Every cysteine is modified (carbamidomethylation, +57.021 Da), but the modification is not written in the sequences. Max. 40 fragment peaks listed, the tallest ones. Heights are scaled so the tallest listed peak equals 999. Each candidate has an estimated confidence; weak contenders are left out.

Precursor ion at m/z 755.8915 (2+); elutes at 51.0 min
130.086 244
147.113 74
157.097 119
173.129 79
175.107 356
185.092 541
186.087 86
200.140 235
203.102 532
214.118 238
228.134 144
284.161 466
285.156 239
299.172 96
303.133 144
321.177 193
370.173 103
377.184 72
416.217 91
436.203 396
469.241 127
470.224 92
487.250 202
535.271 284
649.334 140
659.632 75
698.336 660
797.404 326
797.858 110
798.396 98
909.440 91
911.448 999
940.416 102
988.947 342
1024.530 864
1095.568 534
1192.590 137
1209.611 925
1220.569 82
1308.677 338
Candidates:
1) TTVNALNVYVDSSK 99%
Molecular formula: C65H107N17O24
Explained intensity: 86%
Bond coverage: 11 of 13
Organism: Aspergillus oryzae
Interpreted peaks: 130.086 [y1-NH3]; 147.113 [y1]; 175.107 [a2]; 185.092 [b2-H2O]; 186.087 [int NA]; 200.140 [int LN-CO]; 203.102 [b2]; 214.118 [int VN]; 228.134 [int LN]; 284.161 [b3-H2O]; 285.156 [int VNA]; 299.172 [int NAL]; 321.177 [y3]; 377.184 [int NVY]; 416.217 [b4]; 436.203 [y4]; 469.241 [b5-H2O]; 470.224 [b5-NH3]; 487.250 [b5]; 535.271 [y5]; 698.336 [y6]; 797.404 [y7]; 911.448 [y8]; 1024.530 [y9]; 1095.568 [y10]; 1192.590 [y11-NH3]; 1209.611 [y11]; 1308.677 [y12]

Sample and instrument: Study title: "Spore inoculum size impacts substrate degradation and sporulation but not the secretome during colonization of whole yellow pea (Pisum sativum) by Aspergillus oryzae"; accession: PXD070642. Species listed for the study: Lathyrus oleraceus and Aspergillus oryzae RIB40. Sample conditions: material: aqueous extract of colonized pea; time: 7 days; medium: whole yellow pea (solid-state fermentation). Proteolysis: trypsin. The measurements were made on Orbitrap Exploris 480.